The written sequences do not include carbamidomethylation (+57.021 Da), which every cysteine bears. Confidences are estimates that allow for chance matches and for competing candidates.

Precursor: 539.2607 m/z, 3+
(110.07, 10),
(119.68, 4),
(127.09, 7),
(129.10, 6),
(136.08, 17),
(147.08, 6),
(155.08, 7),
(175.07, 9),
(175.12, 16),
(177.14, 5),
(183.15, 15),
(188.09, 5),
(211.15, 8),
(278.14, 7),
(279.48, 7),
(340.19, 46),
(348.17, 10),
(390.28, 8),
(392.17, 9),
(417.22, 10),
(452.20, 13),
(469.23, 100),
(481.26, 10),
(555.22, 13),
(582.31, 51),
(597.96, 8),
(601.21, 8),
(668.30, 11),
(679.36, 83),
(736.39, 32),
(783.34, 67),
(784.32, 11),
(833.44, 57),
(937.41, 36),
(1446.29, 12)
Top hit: SSENHLDPGPIYMR (confident, 99%)
Calculated mass: 1614.7460 Da
Bond coverage: 9 of 13
Stretches of unproven order: E3-H5, Y12-M13
Assignments:
110.07 → H immonium
127.09 → PG-CO internal
136.08 → Y immonium
147.08 → a2
155.08 → PG internal
175.07 → b2
175.12 → y1
183.15 → PI-CO internal
211.15 → PI internal
340.19 → y5^2
392.17 → b7^2
417.22 → y7^2
452.20 → y3-NH3
469.23 → y3
555.22 → b5
582.31 → y4
668.30 → b6
679.36 → y5
736.39 → y6
783.34 → b7
833.44 → y7
937.41 → b9

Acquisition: Sampled organism(s): Homo sapiens. Precursor fragmentation: HCD.